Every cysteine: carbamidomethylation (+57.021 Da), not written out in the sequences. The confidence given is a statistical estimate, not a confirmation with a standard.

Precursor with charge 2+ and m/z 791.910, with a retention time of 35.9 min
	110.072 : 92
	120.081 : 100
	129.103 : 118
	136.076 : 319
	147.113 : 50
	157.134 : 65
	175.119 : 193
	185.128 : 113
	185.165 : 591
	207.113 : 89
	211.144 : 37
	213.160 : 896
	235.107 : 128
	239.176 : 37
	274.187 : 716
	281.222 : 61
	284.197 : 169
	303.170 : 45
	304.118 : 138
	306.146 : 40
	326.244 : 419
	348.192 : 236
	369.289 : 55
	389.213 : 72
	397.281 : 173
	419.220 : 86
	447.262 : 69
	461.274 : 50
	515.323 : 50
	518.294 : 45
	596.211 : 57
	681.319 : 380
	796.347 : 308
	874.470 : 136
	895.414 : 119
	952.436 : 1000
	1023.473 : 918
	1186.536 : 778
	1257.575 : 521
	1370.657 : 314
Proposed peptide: LVLAYAGVDYEDVR - 99%
Modifications: none | Calculated mass: 1581.8039 Da | Source protein: Glutathione transferase (pdam_00021223, A0A3M6TQM7)
Fragment annotation: 136.076 (Imm-Y), 157.134 (internal LA-CO), 175.119 (y1), 185.128 (internal LA), 185.165 (a2), 207.113 (internal AY-CO), 213.160 (b2), 235.107 (internal AY), 274.187 (y2), 284.197 (internal VLA), 306.146 (internal AYA), 326.244 (b3), 348.192 (internal LAY), 389.213 (y3), 397.281 (b4), 447.262 (internal VLAY), 681.319 (y5), 796.347 (y6), 895.414 (y7), 952.436 (y8), 1023.473 (y9), 1186.536 (y10), 1257.575 (y11), 1370.657 (y12)

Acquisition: Sample source (organism): Pocillopora acuta. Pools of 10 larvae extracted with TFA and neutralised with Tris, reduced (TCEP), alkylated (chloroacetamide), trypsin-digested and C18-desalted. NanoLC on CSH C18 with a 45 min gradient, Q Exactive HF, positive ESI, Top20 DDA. Conditions of this sample: material: whole larvae (pool of 10); time: stage 4 settler. Protease used: trypsin. Instrument = Q Exactive HF; fragmentation = HCD.